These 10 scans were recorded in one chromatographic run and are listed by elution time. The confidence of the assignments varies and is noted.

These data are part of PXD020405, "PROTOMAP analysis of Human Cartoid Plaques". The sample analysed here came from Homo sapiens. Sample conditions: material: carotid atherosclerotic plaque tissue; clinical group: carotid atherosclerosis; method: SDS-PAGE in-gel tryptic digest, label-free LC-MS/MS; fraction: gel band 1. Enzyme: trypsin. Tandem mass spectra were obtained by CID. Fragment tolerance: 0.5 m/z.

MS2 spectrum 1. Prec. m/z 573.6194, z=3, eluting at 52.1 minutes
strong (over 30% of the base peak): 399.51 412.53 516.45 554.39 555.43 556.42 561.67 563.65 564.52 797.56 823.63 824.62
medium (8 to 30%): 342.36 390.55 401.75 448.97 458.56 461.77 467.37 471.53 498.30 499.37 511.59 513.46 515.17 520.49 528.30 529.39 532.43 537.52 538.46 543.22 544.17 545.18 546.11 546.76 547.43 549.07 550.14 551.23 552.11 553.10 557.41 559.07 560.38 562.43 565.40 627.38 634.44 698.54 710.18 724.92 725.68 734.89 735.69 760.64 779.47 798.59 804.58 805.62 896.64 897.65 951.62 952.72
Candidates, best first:
- D(cam)KDGPQVVPVEGHER | 20%
- (cam)-DKDGPQVVPVEGHER | 5%
- DKD(cam)GPQVVPVEGHER | 5%
- something else | 70%
Observed mass: 1717.836 Da
Peak labels (top candidate):
823.63 → y(7)+
412.53 → y(7)++
797.56 → b(7)+
399.51 → b(7)++
824.62 → y(7)+ isotope
516.45 → y(14)+++
710.18 → y(13)++
448.97 → b(8)++
896.64 → b(8)+
498.30 → y(4)+
798.59 → b(7)+ isotope
698.54 → b(6)+
897.65 → b(8)+ isotope
511.59 → y(9)++
627.38 → y(5)+

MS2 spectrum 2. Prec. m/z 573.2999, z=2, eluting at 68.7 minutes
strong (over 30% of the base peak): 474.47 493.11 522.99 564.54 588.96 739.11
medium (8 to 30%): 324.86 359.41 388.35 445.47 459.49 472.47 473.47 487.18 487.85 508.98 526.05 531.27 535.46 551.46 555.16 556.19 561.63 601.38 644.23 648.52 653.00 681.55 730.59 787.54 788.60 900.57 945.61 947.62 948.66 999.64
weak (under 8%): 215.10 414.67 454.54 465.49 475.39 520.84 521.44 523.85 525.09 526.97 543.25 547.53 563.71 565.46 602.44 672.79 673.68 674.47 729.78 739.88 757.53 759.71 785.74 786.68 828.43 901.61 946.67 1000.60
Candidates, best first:
- TPC(cam)E(cam)EILVK | 70%
- TPC(cam)EE(cam)ILVK | 5%
- something else | 25%
Observed mass: 1144.585 Da
Peak labels (top candidate):
522.99 → y(8)++
474.47 → y(7)++
564.54 → p-H2O++
947.62 → y(7)+
787.54 → y(6)+
999.64 → b(8)+
948.66 → y(7)+ isotope
359.41 → y(3)+
472.47 → y(4)+
788.60 → y(6)+ isotope
601.38 → y(5)+
900.57 → b(7)+
674.47 → b(5)+
1000.60 → b(8)+ isotope
901.61 → b(7)+ isotope
454.54 → y(4)-H2O+

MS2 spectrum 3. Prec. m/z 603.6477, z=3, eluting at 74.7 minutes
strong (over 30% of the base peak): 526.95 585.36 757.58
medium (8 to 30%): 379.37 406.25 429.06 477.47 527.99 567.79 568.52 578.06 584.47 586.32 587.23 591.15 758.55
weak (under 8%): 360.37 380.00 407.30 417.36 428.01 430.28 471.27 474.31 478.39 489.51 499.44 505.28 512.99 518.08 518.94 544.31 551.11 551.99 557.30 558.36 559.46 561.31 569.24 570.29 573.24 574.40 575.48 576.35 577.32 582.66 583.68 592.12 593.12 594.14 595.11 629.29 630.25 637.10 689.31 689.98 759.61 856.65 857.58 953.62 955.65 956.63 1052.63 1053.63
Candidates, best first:
- DRD(cam)GQPQVVPVEGSLR | 15%
- D(cam)RDGQPQVVPVEGSLR | 15%
- (cam)-DRDGQPQVVPVEGSLR | 10%
- something else | 60%
Observed mass: 1807.921 Da
Peak labels (top candidate):
526.95 → b(9)++
757.58 → y(7)+
591.15 → y(11)++
758.55 → y(7)+ isotope
477.47 → b(8)++
379.37 → y(7)++
429.06 → y(8)++
629.29 → b(5)+
856.65 → y(8)+
1052.63 → b(9)+
857.58 → y(8)+ isotope
561.31 → y(5)+
1053.63 → b(9)+ isotope
953.62 → b(8)+
955.65 → y(9)+
630.25 → b(5)+ isotope

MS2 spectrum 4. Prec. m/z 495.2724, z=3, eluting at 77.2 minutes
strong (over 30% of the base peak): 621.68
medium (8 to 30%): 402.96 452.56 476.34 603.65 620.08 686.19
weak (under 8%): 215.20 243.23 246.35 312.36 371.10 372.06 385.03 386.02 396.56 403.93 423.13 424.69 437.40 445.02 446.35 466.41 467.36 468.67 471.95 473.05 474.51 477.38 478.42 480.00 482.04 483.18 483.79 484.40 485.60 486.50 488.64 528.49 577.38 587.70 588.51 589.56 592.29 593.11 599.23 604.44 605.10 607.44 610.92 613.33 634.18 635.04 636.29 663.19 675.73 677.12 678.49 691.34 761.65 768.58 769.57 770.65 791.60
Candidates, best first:
- LEGELKGPELD(cam)VK | 25%
- LEGELKGPE(cam)LDVK | 20%
- LEGE(cam)LKGPELDVK | 15%
- something else | 40%
Observed mass: 1482.795 Da
Peak labels (top candidate):
621.68 → y(11)++
686.19 → y(12)++
620.08 → b(11)++
593.11 → y(10)++
243.23 → b(2)+
528.49 → y(9)++
246.35 → y(2)+
471.95 → y(8)++

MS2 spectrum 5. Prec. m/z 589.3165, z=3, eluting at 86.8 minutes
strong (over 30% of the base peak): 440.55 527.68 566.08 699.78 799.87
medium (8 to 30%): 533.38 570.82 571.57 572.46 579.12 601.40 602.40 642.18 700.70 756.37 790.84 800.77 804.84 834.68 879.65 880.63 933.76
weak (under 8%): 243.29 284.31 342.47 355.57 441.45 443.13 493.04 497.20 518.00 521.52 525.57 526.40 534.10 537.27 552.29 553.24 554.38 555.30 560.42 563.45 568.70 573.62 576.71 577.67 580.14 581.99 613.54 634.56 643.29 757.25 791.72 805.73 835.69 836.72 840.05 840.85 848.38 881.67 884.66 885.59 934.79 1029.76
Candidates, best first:
- APSLDIKGPE(cam)VDVSGPK | 45%
- APSLD(cam)IKGPEVDVSGPK | 10%
- something else | 45%
Observed mass: 1764.928 Da
Peak labels (top candidate):
566.08 → y(16)+++
799.87 → y(15)++
699.78 → y(13)++
440.55 → b(9)++
756.37 → y(14)++
879.65 → b(9)+
642.18 → y(12)++
880.63 → b(9)+ isotope
533.38 → b(10)++ or y(15)+++

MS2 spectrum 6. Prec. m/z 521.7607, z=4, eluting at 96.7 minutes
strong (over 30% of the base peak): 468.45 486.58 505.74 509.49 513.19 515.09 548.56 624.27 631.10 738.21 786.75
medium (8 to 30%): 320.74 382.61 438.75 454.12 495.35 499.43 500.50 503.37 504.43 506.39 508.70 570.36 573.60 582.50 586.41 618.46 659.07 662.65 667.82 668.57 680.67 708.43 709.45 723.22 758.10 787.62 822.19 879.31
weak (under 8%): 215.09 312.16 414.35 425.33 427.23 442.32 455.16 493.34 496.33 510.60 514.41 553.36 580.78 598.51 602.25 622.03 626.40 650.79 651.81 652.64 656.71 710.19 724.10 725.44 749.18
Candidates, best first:
- VDINAPDVDVHGPDWH(cam)LK | 65%
- something else | 35%
Observed mass: 2083.014 Da
Peak labels:
624.27 → y(16)+++
786.75 → y(13)++
548.56 → y(14)+++
513.19 → b(5)+
738.21 → y(12)++
631.10 → y(10)++
586.41 → y(15)+++
680.67 → y(11)++
454.12 → y(3)+ or y(11)+++
822.19 → y(14)++
662.65 → y(17)+++
879.31 → y(15)++
723.22 → b(14)++
573.60 → y(9)++
320.74 → y(4)++
495.35 → b(5)-H2O+
725.44 → b(7)+
442.32 → b(4)+
215.09 → b(2)+

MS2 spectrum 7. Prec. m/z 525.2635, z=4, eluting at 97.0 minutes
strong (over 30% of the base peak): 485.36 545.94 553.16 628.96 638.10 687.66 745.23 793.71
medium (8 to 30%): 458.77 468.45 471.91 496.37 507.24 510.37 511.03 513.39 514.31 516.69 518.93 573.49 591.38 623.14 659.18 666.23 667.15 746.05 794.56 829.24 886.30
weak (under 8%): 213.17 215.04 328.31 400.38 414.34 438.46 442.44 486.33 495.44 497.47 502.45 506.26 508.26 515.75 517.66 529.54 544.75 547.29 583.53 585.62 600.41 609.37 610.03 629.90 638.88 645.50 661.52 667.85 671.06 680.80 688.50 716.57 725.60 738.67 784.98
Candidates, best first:
- VDINAPDVE(cam)VHGPDWHLK | 20%
- VDINAPD(cam)VEVHGPDWHLK | 15%
- VDINAPDVEVH(cam)GPDWHLK | 15%
- VDINAPDVEVHGPD(cam)WHLK | 10%
- something else | 40%
Observed mass: 2097.025 Da
Peak labels (top candidate):
628.96 → y(16)+++ or y(10)-H2O++
793.71 → y(13)++
745.23 → y(12)++
553.16 → y(14)+++
638.10 → y(10)++
687.66 → y(11)++
513.39 → b(5)+
458.77 → y(11)+++
667.15 → y(17)+++
829.24 → y(14)++
886.30 → y(15)++
544.75 → y(9)++
215.04 → b(2)+
583.53 → y(4)+
328.31 → b(3)+

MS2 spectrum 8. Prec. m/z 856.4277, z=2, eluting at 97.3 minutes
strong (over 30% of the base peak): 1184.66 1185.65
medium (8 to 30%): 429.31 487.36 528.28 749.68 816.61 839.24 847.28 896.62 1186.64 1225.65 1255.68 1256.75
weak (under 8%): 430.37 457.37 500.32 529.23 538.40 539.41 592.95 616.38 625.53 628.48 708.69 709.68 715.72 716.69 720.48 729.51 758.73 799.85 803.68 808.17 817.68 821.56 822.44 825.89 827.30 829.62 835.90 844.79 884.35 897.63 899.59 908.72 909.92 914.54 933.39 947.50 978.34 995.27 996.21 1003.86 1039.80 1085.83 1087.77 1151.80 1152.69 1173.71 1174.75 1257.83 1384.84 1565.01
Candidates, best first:
- VDIEAPD(cam)VSLEGPEGK | 65%
- something else | 35%
Observed mass: 1710.841 Da
Peak labels:
1184.66 → y(11)+
1185.65 → y(11)+ isotope
1255.68 → y(12)+
528.28 → b(5)+
816.61 → y(8)+
1256.75 → y(12)+ isotope
429.31 → a(4)+
749.68 → y(14)++
896.62 → b(8)+
847.28 → p-H2O++
487.36 → y(5)+
1225.65 → b(11)+
628.48 → y(12)++
592.95 → y(11)++
1384.84 → y(13)+
616.38 → y(6)+
817.68 → y(8)+ isotope
729.51 → y(7)+
500.32 → a(5)+
457.37 → b(4)+
529.23 → b(5)+ isotope
625.53 → b(6)+

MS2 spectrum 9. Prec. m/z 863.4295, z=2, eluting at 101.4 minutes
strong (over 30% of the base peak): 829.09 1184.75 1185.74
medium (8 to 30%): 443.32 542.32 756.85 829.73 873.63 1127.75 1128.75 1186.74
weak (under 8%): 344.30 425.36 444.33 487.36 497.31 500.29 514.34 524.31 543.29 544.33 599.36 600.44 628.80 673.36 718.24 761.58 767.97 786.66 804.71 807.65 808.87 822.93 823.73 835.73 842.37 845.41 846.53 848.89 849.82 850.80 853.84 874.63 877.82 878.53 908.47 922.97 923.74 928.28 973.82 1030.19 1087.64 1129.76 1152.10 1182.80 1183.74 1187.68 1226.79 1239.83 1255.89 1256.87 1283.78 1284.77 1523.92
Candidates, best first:
- VDVEVPDVSLEGPE(cam)GK | 70%
- something else | 30%
Observed mass: 1724.844 Da
Peak labels:
1184.75 → y(11)+
1185.74 → y(11)+ isotope
542.32 → b(5)+
443.32 → b(4)+
873.63 → y(8)+
756.85 → y(14)++
544.33 → y(5)+
543.29 → b(5)+ isotope
514.34 → a(5)+
1283.78 → y(12)+
874.63 → y(8)+ isotope
1182.80 → b(11)+
673.36 → y(6)+
425.36 → b(4)-H2O+
524.31 → b(5)-H2O+
1183.74 → b(11)+ isotope
487.36 → y(4)+
444.33 → b(4)+ isotope
1239.83 → b(12)+
1284.77 → y(12)+ isotope
1087.64 → y(10)+
786.66 → y(7)+

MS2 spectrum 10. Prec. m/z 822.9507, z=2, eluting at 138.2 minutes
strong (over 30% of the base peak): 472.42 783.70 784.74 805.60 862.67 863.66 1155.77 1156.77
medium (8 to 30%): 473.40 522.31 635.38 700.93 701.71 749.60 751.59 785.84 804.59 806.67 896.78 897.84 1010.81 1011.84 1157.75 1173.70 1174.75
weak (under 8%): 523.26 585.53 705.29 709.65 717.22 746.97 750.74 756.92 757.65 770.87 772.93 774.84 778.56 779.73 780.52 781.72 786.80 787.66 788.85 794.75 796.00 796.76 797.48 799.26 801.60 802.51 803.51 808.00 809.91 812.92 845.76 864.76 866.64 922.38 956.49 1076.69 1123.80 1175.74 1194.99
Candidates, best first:
- (fo)-TSSFALNLPTLPEVK | 90%
Mods: formylation on the N-terminus
Molecular formula: C75H121N17O24
Error: +6.0 ppm
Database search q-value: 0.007
Taxon: Homo sapiens
Observed mass: 1643.887 Da
Stretches of unproven order: T1-F4, P9-T10, P12-K15
Peak labels:
472.42 → y(4)+
783.70 → y(7)+
862.67 → b(8)+
1155.77 → b(11)-H2O+
1156.77 → b(11)-H2O+ isotope
784.74 → y(7)+ isotope
863.66 → b(8)+ isotope
1173.70 → b(11)+
473.40 → y(4)+ isotope
1174.75 → b(11)+ isotope
1010.81 → y(9)+
896.78 → y(8)+
635.38 → b(6)+
522.31 → b(5)+
749.60 → b(7)+
897.84 → y(8)+ isotope
1011.84 → y(9)+ isotope
750.74 → b(7)+ isotope
1123.80 → y(10)+
1194.99 → y(11)+
523.26 → b(5)+ isotope
585.53 → y(5)+